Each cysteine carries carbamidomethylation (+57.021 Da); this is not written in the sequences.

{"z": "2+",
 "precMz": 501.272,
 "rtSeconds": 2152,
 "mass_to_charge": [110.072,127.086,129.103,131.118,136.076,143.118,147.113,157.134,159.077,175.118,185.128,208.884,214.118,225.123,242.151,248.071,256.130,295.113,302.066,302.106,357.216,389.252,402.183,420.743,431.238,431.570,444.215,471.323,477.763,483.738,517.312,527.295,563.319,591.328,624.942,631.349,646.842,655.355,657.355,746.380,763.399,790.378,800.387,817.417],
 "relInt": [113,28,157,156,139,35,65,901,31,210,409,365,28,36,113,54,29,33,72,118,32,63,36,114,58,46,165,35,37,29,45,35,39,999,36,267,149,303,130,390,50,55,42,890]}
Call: ALADNQTLR
Assignment confidence: very strong, 99%
PTMs: none
Organism: Liquorilactobacillus hordei
Peaks accounted for:
- 157.13: a_2+
- 175.12: y_1+
- 185.13: b_2+
- 389.25: y_3+
- 517.31: y_4+
- 631.35: y_5+
- 746.38: y_6+
- 800.39: y_7-NH3+
- 817.42: y_7+

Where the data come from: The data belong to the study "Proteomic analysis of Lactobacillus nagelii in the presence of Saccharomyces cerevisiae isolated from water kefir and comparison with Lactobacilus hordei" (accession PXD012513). Conditions of this sample: organism: Liquorilactobacillus hordei; strain: TMW 1.1822; material: whole culture cells; treatment: none (single culture); time: 10 hour; medium: water kefir medium. Proteins were digested with trypsin. Instrument: Q Exactive HF; fragmentation: HCD.